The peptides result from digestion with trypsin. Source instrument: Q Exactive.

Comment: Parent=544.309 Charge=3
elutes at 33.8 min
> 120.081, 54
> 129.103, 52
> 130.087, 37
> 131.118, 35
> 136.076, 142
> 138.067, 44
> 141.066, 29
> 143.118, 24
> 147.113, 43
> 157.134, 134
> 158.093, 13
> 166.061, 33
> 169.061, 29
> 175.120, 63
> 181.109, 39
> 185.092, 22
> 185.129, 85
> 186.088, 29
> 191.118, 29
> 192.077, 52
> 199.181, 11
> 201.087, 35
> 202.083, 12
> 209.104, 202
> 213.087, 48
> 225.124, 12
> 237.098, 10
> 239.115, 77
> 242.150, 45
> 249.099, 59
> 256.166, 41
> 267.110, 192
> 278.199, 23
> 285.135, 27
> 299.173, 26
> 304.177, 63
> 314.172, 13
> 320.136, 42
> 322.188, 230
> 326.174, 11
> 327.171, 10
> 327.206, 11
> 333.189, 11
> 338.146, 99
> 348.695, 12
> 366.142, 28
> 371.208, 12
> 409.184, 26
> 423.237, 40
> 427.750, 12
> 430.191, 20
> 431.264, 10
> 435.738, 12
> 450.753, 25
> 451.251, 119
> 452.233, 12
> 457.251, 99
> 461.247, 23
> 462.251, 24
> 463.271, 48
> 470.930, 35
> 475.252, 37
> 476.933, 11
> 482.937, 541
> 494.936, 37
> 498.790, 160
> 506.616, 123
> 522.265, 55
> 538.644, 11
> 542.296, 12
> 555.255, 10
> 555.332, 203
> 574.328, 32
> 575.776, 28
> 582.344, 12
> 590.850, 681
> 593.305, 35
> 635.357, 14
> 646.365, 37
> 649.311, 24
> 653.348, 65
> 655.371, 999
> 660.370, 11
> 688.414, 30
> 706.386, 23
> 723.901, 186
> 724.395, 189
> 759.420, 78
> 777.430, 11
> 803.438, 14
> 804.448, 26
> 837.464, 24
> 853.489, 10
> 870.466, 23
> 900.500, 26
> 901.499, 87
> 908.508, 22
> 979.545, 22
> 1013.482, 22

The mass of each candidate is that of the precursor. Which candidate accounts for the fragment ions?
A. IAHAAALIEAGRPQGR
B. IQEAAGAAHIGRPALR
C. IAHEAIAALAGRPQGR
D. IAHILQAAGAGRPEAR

IAHEAIAALAGRPQGR, listed as C.

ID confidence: 99%
Annotation:
157.134	a2
158.093	y1-NH3
175.120	y1
181.109	int. AH-CO
185.129	b2
186.088	int. QG
201.087	int. EA
209.104	int. AH
239.115	int. HE-CO
242.150	int. LAG
249.099	int. HE-H2O
256.166	int. AIA
267.110	int. HE
304.177	b3-H2O
314.172	int. EAI
320.136	int. AHE-H2O
322.188	b3
327.206	int. AIAA
338.146	int. AHE
371.208	y7 2+
409.184	int. AHEA
427.750	y8 2+
457.251	y4
463.271	y9 2+
482.937	y14 3+
498.790	y10 2+
506.616	y15 3+
522.265	b5
555.332	y11 2+
590.850	y12 2+
635.357	b6
646.365	y13-H2O 2+
653.348	y6-NH3
655.371	y13 2+
706.386	b7
723.901	y14 2+
759.420	y15 2+
777.430	b8
837.464	y8-NH3
908.508	y9-NH3
979.545	y10-NH3